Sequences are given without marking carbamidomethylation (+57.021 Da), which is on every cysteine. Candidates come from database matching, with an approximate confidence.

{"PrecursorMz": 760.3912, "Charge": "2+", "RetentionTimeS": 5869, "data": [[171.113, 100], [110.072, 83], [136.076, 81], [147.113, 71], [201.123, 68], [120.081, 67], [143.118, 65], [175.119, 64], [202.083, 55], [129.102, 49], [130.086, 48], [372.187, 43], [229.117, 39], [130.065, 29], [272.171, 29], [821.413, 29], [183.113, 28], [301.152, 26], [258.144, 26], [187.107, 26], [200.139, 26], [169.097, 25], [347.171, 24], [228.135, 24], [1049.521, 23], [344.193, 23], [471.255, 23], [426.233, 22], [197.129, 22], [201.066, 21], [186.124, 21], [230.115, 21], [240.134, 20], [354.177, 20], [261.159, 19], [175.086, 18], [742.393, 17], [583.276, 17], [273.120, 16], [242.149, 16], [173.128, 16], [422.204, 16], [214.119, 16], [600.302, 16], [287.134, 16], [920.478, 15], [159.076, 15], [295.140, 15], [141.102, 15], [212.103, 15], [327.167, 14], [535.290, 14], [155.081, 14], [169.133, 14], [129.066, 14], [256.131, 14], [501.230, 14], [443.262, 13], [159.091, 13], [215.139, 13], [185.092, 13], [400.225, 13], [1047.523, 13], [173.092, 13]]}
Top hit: VASNVEVGTQLGW[+31.9898]K [0.90]
Modifications: dioxidation on W13 | Elemental formula: C66H106N18O23 | Calculated monoisotopic mass: 1518.7678 Da | Explained intensity: 41% | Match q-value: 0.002 | Protein: Probable voltage-dependent anion-selective channel (vdac-1, Q21752) | Neutral mass: 1518.768 Da
Peak annotations: y1 = 147.11; y3 = 422.20; y4 = 535.29; y7 = 821.41; y8 = 920.48; y9 = 1049.52; b2 = 171.11; b3 = 258.14; b4 = 372.19; b5 = 471.26; b6 = 600.30; y1-H2O = 129.10; y1-NH3 = 130.09; y2-H2O = 347.17; b3-H2O = 240.13; b4-H2O = 354.18; b6-NH3 = 583.28; a2 = 143.12; a4 = 344.19; a5 = 443.26; internal-ASN = 273.12; internal-GTQ = 287.13; internal-SNV = 301.15; Imm-W = 159.09

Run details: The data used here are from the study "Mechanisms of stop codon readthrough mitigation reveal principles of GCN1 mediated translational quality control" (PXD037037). Species in the dataset: Caenorhabditis elegans and Homo sapiens. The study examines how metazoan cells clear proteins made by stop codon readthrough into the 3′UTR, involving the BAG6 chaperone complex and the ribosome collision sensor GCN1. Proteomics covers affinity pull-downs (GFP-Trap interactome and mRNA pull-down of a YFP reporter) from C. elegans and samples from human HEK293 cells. The peptides result from digestion with trypsin. The fragmentation method was HCD, and the measurements were made on Q Exactive HF.